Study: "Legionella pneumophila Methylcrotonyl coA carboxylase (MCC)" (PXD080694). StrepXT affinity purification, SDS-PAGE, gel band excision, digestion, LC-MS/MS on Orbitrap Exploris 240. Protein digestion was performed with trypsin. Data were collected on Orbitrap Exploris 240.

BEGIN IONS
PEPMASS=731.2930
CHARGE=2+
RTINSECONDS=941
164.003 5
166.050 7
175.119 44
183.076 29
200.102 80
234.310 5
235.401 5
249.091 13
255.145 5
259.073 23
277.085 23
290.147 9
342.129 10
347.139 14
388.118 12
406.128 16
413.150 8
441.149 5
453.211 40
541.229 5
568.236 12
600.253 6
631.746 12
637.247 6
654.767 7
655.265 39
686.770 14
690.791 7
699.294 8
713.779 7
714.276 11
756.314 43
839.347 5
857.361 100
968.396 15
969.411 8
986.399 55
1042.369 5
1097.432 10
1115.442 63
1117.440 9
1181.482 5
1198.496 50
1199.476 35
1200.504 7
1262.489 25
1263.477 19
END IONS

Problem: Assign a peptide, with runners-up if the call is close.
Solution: AQM[Oxidation]EETTSDYDR
Match confidence: 99%

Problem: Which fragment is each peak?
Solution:
m/z 857.361: y7
m/z 200.102: b2
m/z 1115.442: y9
m/z 986.399: y8
m/z 175.119: y1
m/z 756.314: y6
m/z 453.211: y3
m/z 655.265: y5
m/z 183.076: b2-NH3
m/z 1262.489: y10
m/z 277.085: internal M[Oxidation]E
m/z 259.073: internal M[Oxidation]E-H2O
m/z 406.128: internal M[Oxidation]EE
m/z 968.396: y8-H2O
m/z 347.139: b3
m/z 686.770: y11-H2O++
m/z 249.091: internal M[Oxidation]E-CO
m/z 388.118: internal M[Oxidation]EE-H2O
m/z 568.236: y4
m/z 631.746: y10++
m/z 1097.432: y9-H2O
m/z 290.147: y2
m/z 699.294: precursor-CH4SO++
m/z 637.247: y5-H2O
m/z 839.347: y7-H2O

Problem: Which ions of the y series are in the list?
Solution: y1, y2, y3, y4, y5, y6, y7, y8, y9 and y10.

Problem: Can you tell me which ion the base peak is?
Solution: Assignment for m/z 857.361: y7, i.e. the last 7 residues (TTSDYDR), charge 1+.